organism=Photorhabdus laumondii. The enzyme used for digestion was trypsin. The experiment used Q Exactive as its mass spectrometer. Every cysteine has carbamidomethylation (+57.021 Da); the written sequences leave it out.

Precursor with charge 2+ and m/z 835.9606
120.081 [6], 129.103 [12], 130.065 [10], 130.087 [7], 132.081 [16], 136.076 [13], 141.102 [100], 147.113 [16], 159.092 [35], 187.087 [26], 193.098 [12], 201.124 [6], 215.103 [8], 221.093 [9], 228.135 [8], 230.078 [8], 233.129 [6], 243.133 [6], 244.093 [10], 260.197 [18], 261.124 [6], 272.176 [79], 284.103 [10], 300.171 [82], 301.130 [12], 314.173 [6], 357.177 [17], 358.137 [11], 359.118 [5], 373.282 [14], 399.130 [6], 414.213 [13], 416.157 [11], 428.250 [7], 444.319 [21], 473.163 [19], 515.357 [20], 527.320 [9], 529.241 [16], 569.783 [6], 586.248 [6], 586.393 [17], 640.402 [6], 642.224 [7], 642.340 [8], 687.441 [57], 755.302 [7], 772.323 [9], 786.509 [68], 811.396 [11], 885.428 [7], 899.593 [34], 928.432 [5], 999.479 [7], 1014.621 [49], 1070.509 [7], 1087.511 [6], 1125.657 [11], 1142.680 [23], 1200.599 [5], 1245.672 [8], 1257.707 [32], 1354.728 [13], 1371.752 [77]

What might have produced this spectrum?
LWNDQDIVTAAALLK, 99%

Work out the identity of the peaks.
300.171 (b2), 272.176 (a2), 1371.752 (y13), 786.509 (y8), 687.441 (y7), 1014.621 (y10), 159.092 (imm W), 899.593 (y9), 1257.707 (y12), 1142.680 (y11), 444.319 (y4), 515.357 (y5), 473.163 (internal NDQD), 260.197 (y2), 357.177 (internal QDI), 586.393 (y6), 529.241 (b4), 147.113 (y1), 373.282 (y3), 414.213 (b3), 1354.728 (y13-NH3), 301.130 (internal WN), 129.103 (y1-H2O), 358.137 (internal NDQ), 416.157 (internal WND), 1125.657 (y11-NH3), 244.093 (internal DQ), 772.323 (b6), 230.078 (internal ND), 755.302 (b6-NH3), 130.087 (y1-NH3), 201.124 (internal VT), 359.118 (internal DQD)

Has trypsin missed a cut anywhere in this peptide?
None present.

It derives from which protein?
Uroporphyrinogen-III C-methyltransferase (hemX, A0A6L9JIF1), residues 151 to 165.

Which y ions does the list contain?
y1, y2, y3, y4, y5, y6, y7, y8, y9, y10, y11, y12 and y13.

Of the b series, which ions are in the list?
b2, b3, b4 and b6.